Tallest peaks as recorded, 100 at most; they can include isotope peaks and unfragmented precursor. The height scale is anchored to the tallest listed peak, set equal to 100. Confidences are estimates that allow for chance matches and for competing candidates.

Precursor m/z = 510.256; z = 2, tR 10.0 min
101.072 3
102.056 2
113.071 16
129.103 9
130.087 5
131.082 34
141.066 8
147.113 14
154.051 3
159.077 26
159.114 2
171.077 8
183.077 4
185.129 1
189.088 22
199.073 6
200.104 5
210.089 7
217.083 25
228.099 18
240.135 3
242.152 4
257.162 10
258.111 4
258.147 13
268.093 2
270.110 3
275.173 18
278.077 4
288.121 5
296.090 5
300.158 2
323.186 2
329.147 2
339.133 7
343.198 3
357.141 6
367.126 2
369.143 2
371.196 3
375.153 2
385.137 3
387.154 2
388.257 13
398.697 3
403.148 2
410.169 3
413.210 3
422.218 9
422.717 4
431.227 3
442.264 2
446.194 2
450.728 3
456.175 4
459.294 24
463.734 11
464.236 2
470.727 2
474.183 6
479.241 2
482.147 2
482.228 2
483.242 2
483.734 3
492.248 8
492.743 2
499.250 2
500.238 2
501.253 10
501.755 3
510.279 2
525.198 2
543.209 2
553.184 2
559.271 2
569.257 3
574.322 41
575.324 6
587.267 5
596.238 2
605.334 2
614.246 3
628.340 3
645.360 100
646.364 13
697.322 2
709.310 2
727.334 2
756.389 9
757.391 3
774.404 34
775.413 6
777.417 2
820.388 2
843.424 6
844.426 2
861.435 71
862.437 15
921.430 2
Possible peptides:
- GTSEADALQK | 0.99
Modified residues: none; Chemical formula: C41H70N12O18; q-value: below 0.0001; Source protein: Amino acid ABC transporter, periplasmic amino acid-binding protein (DVU_0386, Q72F29); Residues: 141-150; Organism: Nitratidesulfovibrio vulgaris
Labelled peaks:
ion	m/z
y6	645.360
y8	861.435
y5	574.322
a2	131.082
y7	774.404
b2	159.077
internal-SE	217.083
y4	459.294
internal-TS	189.088
y2	275.173
b3-H2O	228.099
y8 13C	862.437
y1	147.113
y6 13C	646.364
y2-NH3	258.147
y3	388.257
y2-H2O	257.162
precursor-H2O 2+	501.253
y8-H2O 2+	422.218
y1-H2O	129.103
y7-H2O	756.389
b2-H2O	141.066
internal-TS-H2O	171.077
y8-H2O	843.424
y5 13C	575.324
internal-SE-H2O	199.073
y7 13C	775.413
b4-H2O	357.141
internal-SEA	288.121
y1-NH3	130.087
internal-ADA	258.111
internal-LQ	242.152
y8-H2O 2+ 13C	422.717
internal-ADAL	371.196
y7-H2O 13C	757.391
internal-SEA-H2O	270.110
precursor-H2O 2+ 13C	501.755
b7-H2O	614.246
imm Q	101.072
internal-DAL	300.158
b5	446.194
imm E	102.056
b6-H2O	543.209
internal-SEAD	403.148
b4	375.153
y8-H2O 13C	844.426
y4-NH3	442.264
b8-H2O	727.334
y6 2+	323.186
internal-EADA	387.154
internal-AL	185.129

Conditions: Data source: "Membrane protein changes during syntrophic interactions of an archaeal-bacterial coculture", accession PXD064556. Species listed for the study: Nitratidesulfovibrio vulgaris str. Hildenborough and Methanococcus maripaludis S2. Conditions of this sample: material: whole cells; medium: CCMA medium, anaerobic, 37 °C; time: stationary phase. The protease used was trypsin. Precursors were fragmented using HCD; instrument: Orbitrap Exploris 480.